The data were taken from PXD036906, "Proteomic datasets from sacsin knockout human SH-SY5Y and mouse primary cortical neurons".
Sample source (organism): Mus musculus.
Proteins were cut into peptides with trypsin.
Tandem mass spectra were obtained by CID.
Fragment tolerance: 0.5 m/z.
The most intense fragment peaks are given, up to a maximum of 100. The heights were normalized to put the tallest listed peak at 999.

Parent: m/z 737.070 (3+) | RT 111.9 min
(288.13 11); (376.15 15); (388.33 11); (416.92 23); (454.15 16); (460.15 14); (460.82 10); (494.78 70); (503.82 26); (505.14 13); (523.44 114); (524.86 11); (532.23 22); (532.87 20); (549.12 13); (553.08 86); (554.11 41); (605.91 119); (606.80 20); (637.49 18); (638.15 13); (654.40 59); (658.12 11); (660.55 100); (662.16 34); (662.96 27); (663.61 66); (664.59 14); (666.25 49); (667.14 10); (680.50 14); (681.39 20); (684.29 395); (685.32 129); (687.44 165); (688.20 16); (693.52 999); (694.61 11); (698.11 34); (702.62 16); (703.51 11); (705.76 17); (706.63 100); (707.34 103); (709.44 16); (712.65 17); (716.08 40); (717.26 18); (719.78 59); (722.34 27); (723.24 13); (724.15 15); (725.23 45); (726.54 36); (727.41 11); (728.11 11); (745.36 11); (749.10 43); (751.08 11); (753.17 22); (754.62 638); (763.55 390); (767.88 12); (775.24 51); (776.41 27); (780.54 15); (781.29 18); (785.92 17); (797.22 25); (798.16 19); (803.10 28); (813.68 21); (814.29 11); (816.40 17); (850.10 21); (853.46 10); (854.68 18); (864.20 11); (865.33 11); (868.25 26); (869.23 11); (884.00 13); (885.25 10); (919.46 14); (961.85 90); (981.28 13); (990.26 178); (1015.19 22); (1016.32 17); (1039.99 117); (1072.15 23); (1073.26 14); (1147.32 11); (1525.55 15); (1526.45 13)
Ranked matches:
1) [TMT6plex]-GVYIIGSSGFDSIPADLGVL: highly likely
Modified residues: a TMT 6/10/11-plex tag on the N-terminus | Calculated monoisotopic mass: 2208.1881 Da | Intensity explained: 44% | Cleavages seen: 7 of 19 | Source protein: Saccharopine dehydrogenase-like oxidoreductase (Sccpdh, Q8R127) | Residues: 145-164 | Taxon: Mus musculus | Cleavage: one end was not made by the enzyme
Peak assignments: 684.29 [y7], 605.91 [b10^2], 663.61 [b11^2], 707.34 [b12^2], 763.55 [b13^2], 961.85 [b17^2], 990.26 [b18^2], 1039.99 [b19^2], 666.25 [y7-H2O], 654.40 [b11-H2O^2], 754.62 [b13-H2O^2], 803.10 [b14-H2O^2], 667.14 [y7-H2O iso1], 685.32 [y7 iso1]